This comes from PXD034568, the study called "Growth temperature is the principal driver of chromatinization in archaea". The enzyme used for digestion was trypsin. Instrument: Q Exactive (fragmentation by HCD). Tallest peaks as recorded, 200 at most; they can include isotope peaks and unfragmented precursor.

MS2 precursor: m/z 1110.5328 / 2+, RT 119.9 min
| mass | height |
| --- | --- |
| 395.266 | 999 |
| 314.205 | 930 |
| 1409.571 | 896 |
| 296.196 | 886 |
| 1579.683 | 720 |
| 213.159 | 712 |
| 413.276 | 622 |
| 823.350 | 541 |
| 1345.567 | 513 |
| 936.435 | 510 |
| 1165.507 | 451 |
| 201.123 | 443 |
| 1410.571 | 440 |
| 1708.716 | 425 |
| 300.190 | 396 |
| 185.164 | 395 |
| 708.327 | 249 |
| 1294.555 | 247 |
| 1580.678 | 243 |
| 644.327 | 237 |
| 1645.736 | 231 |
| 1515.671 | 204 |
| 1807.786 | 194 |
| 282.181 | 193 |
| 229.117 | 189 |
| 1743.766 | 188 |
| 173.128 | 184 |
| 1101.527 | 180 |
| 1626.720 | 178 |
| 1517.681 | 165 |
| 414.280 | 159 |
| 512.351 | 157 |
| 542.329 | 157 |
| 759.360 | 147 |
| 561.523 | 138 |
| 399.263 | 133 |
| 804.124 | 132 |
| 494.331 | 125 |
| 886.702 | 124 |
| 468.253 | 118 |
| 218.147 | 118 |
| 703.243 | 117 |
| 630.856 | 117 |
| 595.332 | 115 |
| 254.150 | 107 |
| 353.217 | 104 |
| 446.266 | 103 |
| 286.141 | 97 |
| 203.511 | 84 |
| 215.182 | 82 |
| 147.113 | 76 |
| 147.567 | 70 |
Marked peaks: y1 147.113 | y2 218.147 | y4 446.266 | y6 708.327 | y7 823.350 | y8 936.435 | y10 1165.507 | y11 1294.555 | y12 1409.571 | y14 1579.683 | y15 1708.716 | y16 1807.786 | b2 213.159 | b3 314.205 | b4 413.276 | b5 512.351 | y2-NH3 201.123 | y6-CH4SO 644.327 | y12-CH4SO 1345.567 | y14-CH4SO 1515.671 | b3-H2O 296.196 | b4-H2O 395.266 | b5-H2O 494.331 | a2 185.164 | precursor-H2O^2 1101.527 | int(VE) 229.117 | int(VTV-H2O) 282.181 | int(VEG) 286.141 | int(VTV) 300.190 | int(VTVV) 399.263 | b4 M+1 414.280 | y12 M+1 1410.571 | y14 M+1 1580.678
Plausible peptides:
  IVTVVEGIDENDIDM(ox)DDLAK, almost certain
Modifications: oxidation on M15 | Molecular formula: C93H154N22O38S | Share of listed intensity explained: 83% | Protein: Protein translation factor SUI1 homolog (MMINT_04400, R9T852) | Measured neutral mass: 2219.051 Da | Order not shown by the fragments: I1-V2, G7-I8, N11-D12, M15-D16, D17-L18